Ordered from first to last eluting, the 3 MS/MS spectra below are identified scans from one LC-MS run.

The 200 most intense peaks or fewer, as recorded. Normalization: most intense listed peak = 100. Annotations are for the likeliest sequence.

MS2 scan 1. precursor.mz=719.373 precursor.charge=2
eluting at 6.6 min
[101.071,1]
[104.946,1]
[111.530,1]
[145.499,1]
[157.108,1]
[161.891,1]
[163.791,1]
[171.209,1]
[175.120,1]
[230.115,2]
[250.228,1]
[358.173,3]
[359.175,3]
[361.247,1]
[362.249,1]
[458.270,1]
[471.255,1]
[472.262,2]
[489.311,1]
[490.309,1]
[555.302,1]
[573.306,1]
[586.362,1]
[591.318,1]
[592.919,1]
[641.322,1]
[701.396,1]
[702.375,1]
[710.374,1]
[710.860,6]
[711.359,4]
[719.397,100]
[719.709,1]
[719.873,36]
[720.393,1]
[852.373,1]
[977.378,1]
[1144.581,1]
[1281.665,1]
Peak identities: 157.108 [y1-H2O]; 175.120 [y1]; 458.270 [y4]; 586.362 [y5]; 641.322 [y10++]; 710.374 [precursor-H2O++]; 710.860 [precursor-NH3++]; 711.359 [precursor-NH3++ M+1]; 852.373 [b6]; 1144.581 [y9]
Best hit: RHEHYEKPSVR
How sure: 99%
Modifications: none; Bonds covered: 5 of 10; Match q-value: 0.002

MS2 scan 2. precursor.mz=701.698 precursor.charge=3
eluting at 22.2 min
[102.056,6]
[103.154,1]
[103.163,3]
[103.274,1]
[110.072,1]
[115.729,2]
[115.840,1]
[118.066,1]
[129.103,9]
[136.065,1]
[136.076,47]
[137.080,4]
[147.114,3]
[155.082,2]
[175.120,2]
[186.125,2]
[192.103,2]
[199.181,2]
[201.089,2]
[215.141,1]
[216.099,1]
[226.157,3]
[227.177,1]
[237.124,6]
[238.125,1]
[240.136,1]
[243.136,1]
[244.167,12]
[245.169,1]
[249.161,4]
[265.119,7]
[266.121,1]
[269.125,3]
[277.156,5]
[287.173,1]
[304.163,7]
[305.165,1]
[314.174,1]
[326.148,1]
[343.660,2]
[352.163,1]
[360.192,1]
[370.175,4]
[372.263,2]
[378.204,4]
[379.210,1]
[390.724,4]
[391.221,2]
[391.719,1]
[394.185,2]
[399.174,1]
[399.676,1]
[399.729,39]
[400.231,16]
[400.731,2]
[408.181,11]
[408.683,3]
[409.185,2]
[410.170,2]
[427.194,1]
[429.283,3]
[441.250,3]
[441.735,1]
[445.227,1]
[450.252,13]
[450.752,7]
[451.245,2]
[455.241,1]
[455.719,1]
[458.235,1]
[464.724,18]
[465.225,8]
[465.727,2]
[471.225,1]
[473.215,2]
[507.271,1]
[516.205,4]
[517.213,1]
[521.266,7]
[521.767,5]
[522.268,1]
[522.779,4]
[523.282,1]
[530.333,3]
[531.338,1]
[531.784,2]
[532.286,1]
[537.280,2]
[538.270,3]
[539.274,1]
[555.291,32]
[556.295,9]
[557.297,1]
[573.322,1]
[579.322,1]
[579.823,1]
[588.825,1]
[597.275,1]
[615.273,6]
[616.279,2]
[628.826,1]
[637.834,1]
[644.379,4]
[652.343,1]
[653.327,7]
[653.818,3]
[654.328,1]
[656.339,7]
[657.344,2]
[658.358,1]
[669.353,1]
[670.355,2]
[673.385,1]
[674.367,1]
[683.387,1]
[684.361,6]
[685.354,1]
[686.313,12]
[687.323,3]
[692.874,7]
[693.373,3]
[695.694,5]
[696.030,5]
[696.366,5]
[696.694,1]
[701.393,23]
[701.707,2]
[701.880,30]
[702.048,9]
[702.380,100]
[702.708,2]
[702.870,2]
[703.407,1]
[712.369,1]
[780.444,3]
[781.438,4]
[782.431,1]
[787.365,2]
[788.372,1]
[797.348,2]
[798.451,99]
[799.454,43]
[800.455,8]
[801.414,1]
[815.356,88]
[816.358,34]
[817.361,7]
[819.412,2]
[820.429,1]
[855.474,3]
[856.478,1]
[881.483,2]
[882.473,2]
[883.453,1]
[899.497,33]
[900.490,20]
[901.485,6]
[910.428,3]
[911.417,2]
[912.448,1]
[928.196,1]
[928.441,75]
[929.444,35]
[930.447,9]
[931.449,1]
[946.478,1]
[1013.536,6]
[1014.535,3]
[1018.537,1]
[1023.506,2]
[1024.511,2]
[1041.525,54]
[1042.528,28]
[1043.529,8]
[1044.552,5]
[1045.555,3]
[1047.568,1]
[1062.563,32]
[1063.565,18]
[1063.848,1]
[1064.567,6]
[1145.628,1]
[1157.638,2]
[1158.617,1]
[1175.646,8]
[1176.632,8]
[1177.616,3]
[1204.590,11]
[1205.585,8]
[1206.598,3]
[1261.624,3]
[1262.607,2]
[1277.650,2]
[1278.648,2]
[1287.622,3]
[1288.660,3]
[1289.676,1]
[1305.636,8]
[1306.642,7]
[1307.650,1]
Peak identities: 102.056 [a1]; 129.103 [y1-H2O]; 136.076 [immonium Y]; 137.080 [immonium Y M+1]; 147.114 [y1]; 155.082 [PG internal]; 186.125 [GK internal]; 199.181 [IL-CO internal]; 201.089 [AE internal]; 215.141 [EI-CO internal]; 216.099 [NT internal]; 226.157 [y2-H2O]; 227.177 [IL internal]; 237.124 [YT-CO internal]; 238.125 [YT-CO internal M+1]; 243.136 [EI internal]; 244.167 [y2]; 245.169 [y2 M+1]; 249.161 [LY-CO internal]; 265.119 [YT internal]; 266.121 [YT internal M+1]; 269.125 [b2-NH3]; 277.156 [LY internal]; 287.173 [TGK internal]; 314.174 [y6-NH3++]; 343.660 [b6++]; 360.192 [LYT-H2O internal]; 370.175 [TPGN internal]; 372.263 [y3]; 378.204 [LYT internal]; 379.210 [LYT internal M+1]; 390.724 [y8-H2O++]; 399.174 [b7-H2O++]; 399.676 [b7-H2O++ M+1]; 399.729 [y8++]; 400.231 [y8++ M+1]; 400.731 [y8++ M+2]; 408.181 [b7++]; 408.683 [b7++ M+1]; 409.185 [b7++ M+2]; 427.194 [PGNTG internal]; 429.283 [y4]; 441.250 [y9-H2O++]; 441.735 [y9-NH3++]; 450.252 [y9++]; 450.752 [y9++ M+1]; 455.719 [b8-H2O++]; 464.724 [b8++]; 465.225 [b8++ M+1]; 465.727 [b8++ M+2]; 516.205 [b4]; 517.213 [b4 M+1]; 521.266 [b9++]; 521.767 [b9++ M+1]; 522.268 [b9++ M+2]; 522.779 [y10-H2O++]; 523.282 [y10-H2O++ M+1]; 530.333 [y5]; 531.338 [y5 M+1]; 531.784 [y10++]; 532.286 [y10++ M+1]; 555.291 [PGNTGK internal]; 556.295 [PGNTGK internal M+1]; 557.297 [PGNTGK internal M+2]; 579.322 [y11-H2O++]; 579.823 [y11-H2O++ M+1]; 615.273 [b5]; 616.279 [b5 M+1]; 644.379 [y6]; 653.327 [b11++]; 683.387 [y7-H2O]; 686.313 [b6]; 695.694 [precursor-H2O+++]; 696.030 [precursor-H2O+++ M+1]; 696.366 [precursor-H2O+++ M+2]; 780.444 [y8-H2O]; 787.365 [a7]; 788.372 [a7 M+1]; 797.348 [b7-H2O]; 798.451 [y8]; 799.454 [y8 M+1]; 800.455 [y8 M+2]; 815.356 [b7]; 816.358 [b7 M+1]; 817.361 [b7 M+2]; 881.483 [y9-H2O]; 882.473 [y9-NH3]; 899.497 [y9]; 910.428 [b8-H2O]; 911.417 [b8-NH3]; 928.441 [b8]; 929.444 [b8 M+1]; 930.447 [b8 M+2]; 931.449 [b8 M+3]; 1013.536 [a9]; 1014.535 [a9 M+1]; 1023.506 [b9-H2O]; 1024.511 [b9-H2O M+1]; 1041.525 [b9]; 1042.528 [b9 M+1]; 1043.529 [b9 M+2]; 1044.552 [y10-H2O]; 1045.555 [y10-H2O M+1]; 1062.563 [y10]; 1063.565 [y10 M+1]; 1064.567 [y10 M+2]; 1157.638 [y11-H2O]; 1158.617 [y11-NH3]; 1175.646 [y11]; 1204.590 [b10]; 1205.585 [b10 M+1]; 1206.598 [b10 M+2]; 1277.650 [a11]; 1278.648 [a11 M+1]; 1287.622 [b11-H2O]; 1305.636 [b11]; 1306.642 [b11 M+1]; 1307.650 [b11 M+2]
Best hit: ERDDVAEILYTPGNTGKPK
How sure: 99%
Modifications: none; Bonds covered: 14 of 18; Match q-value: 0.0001; Source protein: Long-chain acyl-CoA synthetase (SAMN02745219_00613, A0A1M6CA25); Position in protein: 157-175

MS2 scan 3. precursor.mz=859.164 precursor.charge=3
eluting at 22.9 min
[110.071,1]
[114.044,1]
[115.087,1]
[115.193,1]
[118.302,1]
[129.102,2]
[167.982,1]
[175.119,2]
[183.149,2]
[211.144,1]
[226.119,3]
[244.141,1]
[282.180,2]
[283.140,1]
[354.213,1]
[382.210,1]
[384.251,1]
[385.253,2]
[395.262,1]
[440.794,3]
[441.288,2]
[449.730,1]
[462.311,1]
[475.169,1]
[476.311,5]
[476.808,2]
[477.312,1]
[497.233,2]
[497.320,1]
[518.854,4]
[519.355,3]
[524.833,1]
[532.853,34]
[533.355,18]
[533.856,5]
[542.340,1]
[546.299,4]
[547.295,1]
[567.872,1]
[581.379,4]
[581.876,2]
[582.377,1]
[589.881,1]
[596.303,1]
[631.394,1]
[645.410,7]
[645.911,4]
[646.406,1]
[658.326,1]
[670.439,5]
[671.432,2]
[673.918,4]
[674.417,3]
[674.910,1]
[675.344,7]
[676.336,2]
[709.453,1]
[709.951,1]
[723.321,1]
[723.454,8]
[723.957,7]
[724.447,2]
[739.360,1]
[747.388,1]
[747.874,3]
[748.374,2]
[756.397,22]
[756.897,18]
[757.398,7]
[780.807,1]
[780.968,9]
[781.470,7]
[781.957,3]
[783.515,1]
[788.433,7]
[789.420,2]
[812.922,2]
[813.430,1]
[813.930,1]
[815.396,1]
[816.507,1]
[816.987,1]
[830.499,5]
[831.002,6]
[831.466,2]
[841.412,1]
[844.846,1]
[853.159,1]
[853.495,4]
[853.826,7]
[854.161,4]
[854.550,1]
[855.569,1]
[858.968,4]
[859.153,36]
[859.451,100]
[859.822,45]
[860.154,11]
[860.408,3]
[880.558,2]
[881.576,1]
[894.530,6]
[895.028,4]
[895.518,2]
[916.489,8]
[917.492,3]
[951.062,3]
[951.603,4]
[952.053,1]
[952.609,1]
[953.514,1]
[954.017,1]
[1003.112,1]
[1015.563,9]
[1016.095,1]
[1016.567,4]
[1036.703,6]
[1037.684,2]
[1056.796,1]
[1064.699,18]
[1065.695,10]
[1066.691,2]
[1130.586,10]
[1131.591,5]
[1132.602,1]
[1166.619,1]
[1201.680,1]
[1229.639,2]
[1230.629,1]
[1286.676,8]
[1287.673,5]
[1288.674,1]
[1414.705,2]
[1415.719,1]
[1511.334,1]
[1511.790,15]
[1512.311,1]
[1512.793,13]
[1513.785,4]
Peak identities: 175.119 [y1]; 183.149 [PI-CO internal]; 211.144 [PI internal]; 226.119 [PQ internal]; 244.141 [b2]; 282.180 [PIA internal]; 283.140 [PQG internal]; 382.210 [PQGV internal]; 384.251 [b7++]; 440.794 [b8++]; 476.311 [b9++]; 497.233 [PQGVD internal]; 532.853 [b10++]; 533.355 [b10++ M+1]; 533.856 [b10++ M+2]; 542.340 [b5]; 546.299 [y5]; 581.379 [b11++]; 581.876 [b11++ M+1]; 582.377 [b11++ M+2]; 596.303 [PQGVDV internal]; 645.410 [b12++]; 645.911 [b12++ M+1]; 658.326 [y6-NH3]; 670.439 [b6]; 673.918 [b13++]; 674.417 [b13++ M+1]; 675.344 [y6]; 723.454 [b14++]; 723.957 [b14++ M+1]; 747.388 [y14-H2O++]; 747.874 [y14-NH3++]; 748.374 [y14-NH3++ M+1]; 756.397 [y14++]; 756.897 [y14++ M+1]; 757.398 [y14++ M+2]; 780.968 [b15++]; 781.470 [b15++ M+1]; 788.433 [y7]; 830.499 [b16++]; 831.002 [b16++ M+1]; 853.159 [precursor-H2O+++]; 853.495 [precursor-NH3+++]; 853.826 [precursor-NH3+++ M+1]; 854.161 [precursor-NH3+++ M+2]; 894.530 [b17++]; 895.028 [b17++ M+1]; 916.489 [y8]; 917.492 [y8 M+1]; 951.062 [b18++]; 951.603 [b9]; 952.609 [b9 M+1]; 953.514 [y18++]; 954.017 [y18++ M+1]; 1015.563 [y9]; 1016.567 [y9 M+1]; 1036.703 [a10]; 1064.699 [b10]; 1065.695 [b10 M+1]; 1066.691 [b10 M+2]; 1130.586 [y10]; 1131.591 [y10 M+1]; 1132.602 [y10 M+2]; 1229.639 [y11]; 1286.676 [y12]; 1287.673 [y12 M+1]; 1288.674 [y12 M+2]; 1511.790 [y14]; 1512.793 [y14 M+1]; 1513.785 [y14 M+2]
Best hit: SRIGKKPIALPQGVDVQIEGNTVR
How sure: 99%
Modifications: none; Bonds covered: 17 of 23; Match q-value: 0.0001; Source protein: Large ribosomal subunit protein uL6 (rplF, A0A1M6G997); Position in protein: 2-25

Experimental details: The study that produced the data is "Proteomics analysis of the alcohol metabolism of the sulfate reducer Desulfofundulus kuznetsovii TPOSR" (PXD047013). Species: Desulfofundulus sp. TPOSR. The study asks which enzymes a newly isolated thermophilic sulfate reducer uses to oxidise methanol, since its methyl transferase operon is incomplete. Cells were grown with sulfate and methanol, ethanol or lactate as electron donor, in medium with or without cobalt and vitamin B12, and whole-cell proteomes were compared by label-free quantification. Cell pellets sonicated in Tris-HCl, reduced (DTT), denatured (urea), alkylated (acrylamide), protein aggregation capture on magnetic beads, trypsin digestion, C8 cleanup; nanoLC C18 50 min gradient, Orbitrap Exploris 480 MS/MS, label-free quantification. Sample conditions: strain: TPOSR (DSM 110707); genome: GCF_011393055.1; material: cells; treatment: lactate (20 mM) as electron donor; time: mid-exponential phase. Enzyme used for proteolysis: trypsin. The instrument was Orbitrap Exploris 480, and the fragmentation method was HCD.